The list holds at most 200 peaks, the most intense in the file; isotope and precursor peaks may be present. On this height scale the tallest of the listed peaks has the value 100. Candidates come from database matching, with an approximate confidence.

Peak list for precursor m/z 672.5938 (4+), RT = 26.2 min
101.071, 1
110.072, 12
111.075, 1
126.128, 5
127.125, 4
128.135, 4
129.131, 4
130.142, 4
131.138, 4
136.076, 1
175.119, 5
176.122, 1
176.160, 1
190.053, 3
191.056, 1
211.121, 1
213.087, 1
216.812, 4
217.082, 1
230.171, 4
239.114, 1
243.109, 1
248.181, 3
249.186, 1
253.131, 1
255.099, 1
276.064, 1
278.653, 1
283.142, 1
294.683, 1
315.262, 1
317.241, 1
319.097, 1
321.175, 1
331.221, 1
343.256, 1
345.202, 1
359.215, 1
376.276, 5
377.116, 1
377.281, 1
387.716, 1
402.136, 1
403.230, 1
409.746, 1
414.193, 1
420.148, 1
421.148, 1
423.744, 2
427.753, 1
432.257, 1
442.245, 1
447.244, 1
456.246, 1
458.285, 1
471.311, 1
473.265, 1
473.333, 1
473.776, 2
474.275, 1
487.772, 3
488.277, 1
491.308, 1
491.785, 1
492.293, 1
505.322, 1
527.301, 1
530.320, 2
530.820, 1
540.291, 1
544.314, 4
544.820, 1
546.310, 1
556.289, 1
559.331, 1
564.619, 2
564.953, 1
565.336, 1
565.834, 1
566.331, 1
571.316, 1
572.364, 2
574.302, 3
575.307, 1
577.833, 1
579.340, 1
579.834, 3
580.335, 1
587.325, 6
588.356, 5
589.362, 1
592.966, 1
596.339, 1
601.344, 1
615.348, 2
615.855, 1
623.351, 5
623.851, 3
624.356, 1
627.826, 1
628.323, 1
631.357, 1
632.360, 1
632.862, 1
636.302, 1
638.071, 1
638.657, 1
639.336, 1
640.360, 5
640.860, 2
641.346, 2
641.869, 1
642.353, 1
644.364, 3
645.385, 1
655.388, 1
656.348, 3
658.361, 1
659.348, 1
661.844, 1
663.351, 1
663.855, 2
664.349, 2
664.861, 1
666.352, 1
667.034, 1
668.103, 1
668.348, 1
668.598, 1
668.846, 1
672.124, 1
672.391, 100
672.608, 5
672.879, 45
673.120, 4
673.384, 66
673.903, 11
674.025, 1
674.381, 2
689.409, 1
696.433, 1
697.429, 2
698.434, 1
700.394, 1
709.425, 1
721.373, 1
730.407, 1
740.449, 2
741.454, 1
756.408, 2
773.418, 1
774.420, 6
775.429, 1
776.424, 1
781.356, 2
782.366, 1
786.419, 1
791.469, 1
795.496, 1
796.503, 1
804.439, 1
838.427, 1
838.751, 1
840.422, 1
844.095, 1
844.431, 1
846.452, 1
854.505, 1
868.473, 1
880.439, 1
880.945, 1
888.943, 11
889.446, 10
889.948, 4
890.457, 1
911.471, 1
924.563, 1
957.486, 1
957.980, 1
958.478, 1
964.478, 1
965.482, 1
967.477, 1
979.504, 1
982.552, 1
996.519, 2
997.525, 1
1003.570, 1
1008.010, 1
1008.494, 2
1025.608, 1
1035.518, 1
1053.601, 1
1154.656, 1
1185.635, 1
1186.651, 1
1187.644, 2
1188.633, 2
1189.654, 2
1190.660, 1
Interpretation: (+229.16)-ENTVTHPERPWDQGGITHLDR
Match confidence: near certain
Formula: C113[13C]4H180N35[15N]O37
Calculated monoisotopic mass: 2686.3415 Da
Mass error: +1.7 ppm
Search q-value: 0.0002
Protein: Protein O-linked-mannose beta-1,4-N-acetylglucosaminyltransferase 2 (Pomgnt2, Q5NDF0)
Protein positions: 399-419
Measured neutral mass: 2686.346 Da
Ion assignments:
imm. H 110.072
y15 2+ 888.943
y15 2+ iso1 889.446
b5 774.420
reporter ion 126.128
y1 175.119
intact tag 230.171
reporter ion 130.142
reporter ion 128.135
reporter ion 127.125
reporter ion 131.138
reporter ion 129.131
y15 2+ iso2 889.948
b4-NH3 656.348
b3 574.302
b5-H2O 756.408
y5 641.346
y9 996.519
b12 3+ 564.619
y16 2+ 957.486
b5 iso1 775.429
parent-NH3 4+ iso1 668.598
y17 2+ 1008.010
b12 3+ iso1 564.953
imm. Q 101.071
y16 2+ iso1 957.980
b15 2+ 967.477
parent-NH3 4+ iso2 668.846
y15-NH3 2+ 880.439
parent-NH3 4+ 668.348
parent-H2O 4+ 668.103
y4 540.291
y5 2+ 321.175
b6 2+ 456.246
y16 3+ 638.657
y15 2+ iso3 890.457
y9 iso1 997.525
b2 473.265
y8 868.473
imm. H iso1 111.075
y15-NH3 2+ iso1 880.945
b3-H2O 556.289
y14 2+ 840.422
a1 331.221
b6 911.471
y5 iso1 642.353
int(QGG) 243.109
y9-NH3 979.504
a3 546.310
b6-H2O 2+ 447.244
y16 2+ iso2 958.478
y3 403.230
b1 359.215
b20 3+ 838.427
y15 3+ 592.966
b3 iso1 575.307
y1 iso1 176.122

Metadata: Sampled organism(s): Rattus norvegicus. The study asks how gonadotropin-releasing hormone (GnRH) stimulation changes protein abundance and protein phosphorylation in the rat adenohypophysis, in relation to FSH synthesis and secretion. Male rats received a GnRH analog (gonadorelin) or served as negative controls, three pooled replicates per group. Samples were TMT-labelled, combined, fractionated by high-pH HPLC and analysed for the proteome and an IMAC-enriched phosphoproteome. Experimental condition: material: adenohypophysis; multiplexed conditions: negative control and GnRH (gonadorelin) treated. The peptides come from proteins digested with trypsin. Instrument: Q Exactive HF; fragmentation: HCD.